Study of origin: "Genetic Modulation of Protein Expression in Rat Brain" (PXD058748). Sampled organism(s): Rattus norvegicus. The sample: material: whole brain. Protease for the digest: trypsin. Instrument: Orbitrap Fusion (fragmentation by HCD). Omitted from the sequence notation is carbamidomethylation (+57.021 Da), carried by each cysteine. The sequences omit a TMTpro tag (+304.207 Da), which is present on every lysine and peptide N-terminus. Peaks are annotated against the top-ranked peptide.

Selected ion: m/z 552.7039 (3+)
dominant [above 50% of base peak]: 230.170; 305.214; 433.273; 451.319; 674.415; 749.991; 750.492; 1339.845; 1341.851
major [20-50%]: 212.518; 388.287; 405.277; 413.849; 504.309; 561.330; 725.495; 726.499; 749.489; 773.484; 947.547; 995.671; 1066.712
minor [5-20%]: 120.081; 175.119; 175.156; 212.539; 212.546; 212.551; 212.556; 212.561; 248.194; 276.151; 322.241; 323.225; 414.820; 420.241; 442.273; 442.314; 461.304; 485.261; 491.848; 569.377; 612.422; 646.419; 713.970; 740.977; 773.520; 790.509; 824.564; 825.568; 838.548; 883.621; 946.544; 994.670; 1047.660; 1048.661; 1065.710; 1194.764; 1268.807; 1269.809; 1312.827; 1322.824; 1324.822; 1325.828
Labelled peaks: 305.21 -> intact tag; 405.28 -> a1; 433.27 -> b1; 442.31 -> y2^2+; 451.32 -> y1; 491.85 -> y3^2+; 504.31 -> b2; 561.33 -> b3; 612.42 -> y6^2+; 646.42 -> a4; 674.42 -> b4; 773.48 -> b5; 883.62 -> y2
Peptide matches:
* QAGLVKK, near certain, 99%
Theoretical neutral mass: 1655.0916 Da; Error: -1.0 ppm; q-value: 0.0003; Neutral mass: 1655.090 Da; Order taken from the database: none